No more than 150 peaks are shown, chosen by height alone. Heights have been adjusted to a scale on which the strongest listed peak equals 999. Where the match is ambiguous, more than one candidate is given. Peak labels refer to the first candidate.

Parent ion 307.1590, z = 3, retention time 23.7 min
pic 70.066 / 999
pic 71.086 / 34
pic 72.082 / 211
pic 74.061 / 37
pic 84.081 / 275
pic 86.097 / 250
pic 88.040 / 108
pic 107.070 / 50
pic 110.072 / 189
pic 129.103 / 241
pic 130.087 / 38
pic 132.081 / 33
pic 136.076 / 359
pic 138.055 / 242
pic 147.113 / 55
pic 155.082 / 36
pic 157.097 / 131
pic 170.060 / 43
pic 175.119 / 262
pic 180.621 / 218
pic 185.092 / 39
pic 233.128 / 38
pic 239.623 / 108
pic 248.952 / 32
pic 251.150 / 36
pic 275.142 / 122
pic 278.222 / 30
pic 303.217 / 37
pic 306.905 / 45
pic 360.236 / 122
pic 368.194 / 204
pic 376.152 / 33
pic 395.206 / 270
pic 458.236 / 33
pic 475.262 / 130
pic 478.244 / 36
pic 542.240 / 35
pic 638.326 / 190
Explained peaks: 70.07 [imm(P)], 136.08 [imm(Y)], 84.08 [imm(K-NH3)], 175.12 [y1], 180.62 [y3++], 368.19 [y6++], 638.33 [y5], 157.10 [a2], 475.26 [y4], 360.24 [y3], 88.04 [imm(D)], 185.09 [b2], 303.22 [y2], 376.15 [internal-PYD], 458.24 [y4-NH3]
Ranked matches:
  PSPYDGKR (prob. 99%)
Mods: none
Precursor mass error: -0.8 ppm
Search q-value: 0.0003
Species: Saccharomyces cerevisiae

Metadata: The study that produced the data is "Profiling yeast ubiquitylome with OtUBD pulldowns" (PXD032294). Species: Saccharomyces cerevisiae. The study tests an affinity resin built from a high-affinity ubiquitin-binding domain (OtUBD) for enriching ubiquitylated proteins from budding yeast lysates. One experiment compares OtUBD resin with a control resin under native and denaturing lysis. A second compares OtUBD-enriched ubiquitylomes of wild-type yeast with E3 ligase deletion strains (bre1Δ, pib1Δ) by label-free quantitation. Experimental condition: material: whole cell lysate, affinity pulldown eluate; medium: YPD; time: mid-exponential phase. Proteolysis was carried out with trypsin. Instrument for these spectra: Q Exactive.